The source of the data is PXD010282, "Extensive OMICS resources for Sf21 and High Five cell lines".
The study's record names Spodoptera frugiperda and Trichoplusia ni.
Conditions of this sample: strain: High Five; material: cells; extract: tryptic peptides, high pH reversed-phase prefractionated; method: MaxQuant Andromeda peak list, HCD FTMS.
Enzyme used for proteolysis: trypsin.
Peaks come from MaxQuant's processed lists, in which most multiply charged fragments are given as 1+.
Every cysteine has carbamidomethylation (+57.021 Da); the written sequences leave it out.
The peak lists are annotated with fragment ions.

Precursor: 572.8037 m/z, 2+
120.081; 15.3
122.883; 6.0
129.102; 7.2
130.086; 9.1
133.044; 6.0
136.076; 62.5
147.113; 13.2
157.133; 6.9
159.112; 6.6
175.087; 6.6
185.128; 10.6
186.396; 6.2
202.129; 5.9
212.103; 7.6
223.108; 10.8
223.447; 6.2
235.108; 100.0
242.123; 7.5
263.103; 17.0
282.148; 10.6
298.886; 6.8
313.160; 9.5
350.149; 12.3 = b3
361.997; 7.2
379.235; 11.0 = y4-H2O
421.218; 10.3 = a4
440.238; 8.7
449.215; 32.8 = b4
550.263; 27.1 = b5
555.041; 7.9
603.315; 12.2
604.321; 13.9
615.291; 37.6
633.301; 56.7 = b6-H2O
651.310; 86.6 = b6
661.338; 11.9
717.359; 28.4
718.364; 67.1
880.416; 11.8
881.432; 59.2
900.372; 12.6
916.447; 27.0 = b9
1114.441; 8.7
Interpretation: (-17.03)-QTHVTTPPALP (confidence 98%)
PTMs: cyclisation to pyroglutamate on the N-terminus
Calculated mass: 1143.5924 Da
Cleavages seen: 5 of 10
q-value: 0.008
Residues whose order the peaks leave open: Q1-H3, P7-A9, L10-P11